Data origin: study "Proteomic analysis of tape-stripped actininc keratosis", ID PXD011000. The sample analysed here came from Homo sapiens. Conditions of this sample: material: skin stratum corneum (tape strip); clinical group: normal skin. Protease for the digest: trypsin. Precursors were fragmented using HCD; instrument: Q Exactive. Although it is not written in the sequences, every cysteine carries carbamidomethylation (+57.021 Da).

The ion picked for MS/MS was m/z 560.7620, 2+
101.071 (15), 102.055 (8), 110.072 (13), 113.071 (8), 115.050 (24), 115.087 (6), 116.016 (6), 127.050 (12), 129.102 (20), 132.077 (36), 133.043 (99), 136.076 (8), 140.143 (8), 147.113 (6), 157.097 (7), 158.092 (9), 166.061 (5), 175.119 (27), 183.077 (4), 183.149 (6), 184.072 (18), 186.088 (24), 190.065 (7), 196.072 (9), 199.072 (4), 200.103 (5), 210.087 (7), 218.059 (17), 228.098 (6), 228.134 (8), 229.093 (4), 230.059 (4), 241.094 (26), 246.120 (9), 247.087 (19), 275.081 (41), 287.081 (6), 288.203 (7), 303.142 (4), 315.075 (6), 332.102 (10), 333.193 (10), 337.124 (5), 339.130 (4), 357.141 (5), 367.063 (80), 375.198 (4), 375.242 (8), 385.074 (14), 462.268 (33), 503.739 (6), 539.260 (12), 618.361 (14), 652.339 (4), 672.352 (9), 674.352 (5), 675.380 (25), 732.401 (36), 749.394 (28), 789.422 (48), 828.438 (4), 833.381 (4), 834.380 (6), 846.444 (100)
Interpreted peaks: 115.050 (b(2)+), 133.043 (immonium C(cam)), 158.092 (y(1)-NH3+), 175.119 (y(1)+), 229.093 (GGGG internal), 247.087 (a(3)+), 275.081 (b(3)+), 288.203 (y(2)+), 332.102 (b(4)+), 462.268 (y(4)+), 503.739 (y(11)++), 618.361 (y(6)+), 675.380 (y(7)+), 732.401 (y(8)+), 789.422 (y(9)+), 828.438 (y(10)-H2O+), 846.444 (y(10)+)
Proposed sequence: GGCGGGGGVSSLR - very strong, 99%
Mods: only the fixed ones; Formula: C42H73N17O17S; Calculated monoisotopic mass: 1119.5091 Da; Precursor error: +0.3 ppm; Cleavages seen: 9 of 12; Protein: Keratin, type I cytoskeletal 10 (KRT10, P13645); Protein's organism: Homo sapiens; Measured neutral mass: 1119.509 Da; Specificity: one end was not made by the enzyme; Residues whose order the peaks leave open: G8-V9